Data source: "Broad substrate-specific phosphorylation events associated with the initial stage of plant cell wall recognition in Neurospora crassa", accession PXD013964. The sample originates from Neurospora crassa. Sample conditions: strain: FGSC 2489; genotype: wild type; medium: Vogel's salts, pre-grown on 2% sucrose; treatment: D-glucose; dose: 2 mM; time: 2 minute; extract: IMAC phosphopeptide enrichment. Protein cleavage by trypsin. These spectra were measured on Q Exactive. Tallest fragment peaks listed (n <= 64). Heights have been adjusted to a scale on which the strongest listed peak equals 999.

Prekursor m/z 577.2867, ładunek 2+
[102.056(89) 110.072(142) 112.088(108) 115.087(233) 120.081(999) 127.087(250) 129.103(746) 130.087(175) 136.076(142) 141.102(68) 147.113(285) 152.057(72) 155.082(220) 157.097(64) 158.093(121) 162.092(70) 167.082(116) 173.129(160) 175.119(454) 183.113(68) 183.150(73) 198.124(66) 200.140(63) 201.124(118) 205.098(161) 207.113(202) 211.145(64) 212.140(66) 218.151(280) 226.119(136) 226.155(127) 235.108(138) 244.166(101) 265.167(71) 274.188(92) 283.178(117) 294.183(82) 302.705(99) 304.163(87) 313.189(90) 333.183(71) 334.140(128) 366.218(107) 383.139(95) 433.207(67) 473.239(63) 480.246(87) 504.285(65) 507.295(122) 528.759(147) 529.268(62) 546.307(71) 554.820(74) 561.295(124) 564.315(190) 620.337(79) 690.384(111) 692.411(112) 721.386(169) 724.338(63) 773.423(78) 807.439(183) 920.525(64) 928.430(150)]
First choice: GPKT(+79.97)PIFDAK [99%]
Intensity explained: 42%
Source protein: Dopey domain-containing protein (NCU09219, Q7S3A1)
Taxon: Neurospora crassa
Fragment assignments:
[102.056(89)[unassigned] 110.072(142)[unassigned] 112.088(108)[unassigned] 115.087(233)[unassigned] 120.081(999)[immonium F] 127.087(250)[a2] 129.103(746)[y1-H2O] 130.087(175)[y1-NH3] 136.076(142)[unassigned] 141.102(68)[unassigned] 147.113(285)[y1] 152.057(72)[unassigned] 155.082(220)[b2] 157.097(64)[unassigned] 158.093(121)[unassigned] 162.092(70)[unassigned] 167.082(116)[unassigned] 173.129(160)[unassigned] 175.119(454)[unassigned] 183.113(68)[unassigned] 183.150(73)[unassigned] 198.124(66)[unassigned] 200.140(63)[y2-H2O] 201.124(118)[y2-NH3] 205.098(161)[unassigned] 207.113(202)[unassigned] 211.145(64)[unassigned] 212.140(66)[unassigned] 218.151(280)[y2] 226.119(136)[unassigned] 226.155(127)[unassigned] 235.108(138)[unassigned] 244.166(101)[unassigned] 265.167(71)[b3-H2O] 274.188(92)[unassigned] 283.178(117)[b3] 294.183(82)[unassigned] 302.705(99)[unassigned] 304.163(87)[unassigned] 313.189(90)[unassigned] 333.183(71)[unassigned] 334.140(128)[internal FDA] 366.218(107)[b4-H3PO4] 383.139(95)[unassigned] 433.207(67)[unassigned] 473.239(63)[internal PIFD] 480.246(87)[y4] 504.285(65)[unassigned] 507.295(122)[unassigned] 528.759(147)[unassigned] 529.268(62)[unassigned] 546.307(71)[unassigned] 554.820(74)[unassigned] 561.295(124)[unassigned] 564.315(190)[unassigned] 620.337(79)[unassigned] 690.384(111)[y6] 692.411(112)[unassigned] 721.386(169)[unassigned] 724.338(63)[unassigned] 773.423(78)[y7-H3PO4] 807.439(183)[unassigned] 920.525(64)[unassigned] 928.430(150)[unassigned]]